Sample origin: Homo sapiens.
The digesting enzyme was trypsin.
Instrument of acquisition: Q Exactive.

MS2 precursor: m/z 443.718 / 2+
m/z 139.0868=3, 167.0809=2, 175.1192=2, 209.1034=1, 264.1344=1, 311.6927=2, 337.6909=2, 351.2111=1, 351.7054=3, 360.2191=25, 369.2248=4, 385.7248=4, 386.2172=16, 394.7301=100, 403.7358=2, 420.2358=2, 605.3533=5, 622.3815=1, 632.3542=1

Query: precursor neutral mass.
From (m/z − 1.00728) × 2 we get 885.421 Da.

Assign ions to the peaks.
175.12,y1 +R
369.22,y3 +PP
622.38,y5 +PR
311.69,y5++
360.22,y6++ +P
605.35,y5-NH3
351.71,y6-NH3++
167.08,b2-H3PO4
264.13,b3-H3PO4
420.24,b4-H3PO4
394.73,precursor-H3PO4++

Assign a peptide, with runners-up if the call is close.
S(+79.97)PPRPPR (very strong)

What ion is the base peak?
Ion precursor-H3PO4++ is the peak at m/z 394.7301: the whole peptide after loss of phosphoric acid.

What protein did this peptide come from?
Cyclin-dependent kinase 11A (CDK11A, Q9UQ88), residues 222 to 228; it is shared, with other genes numbering 2.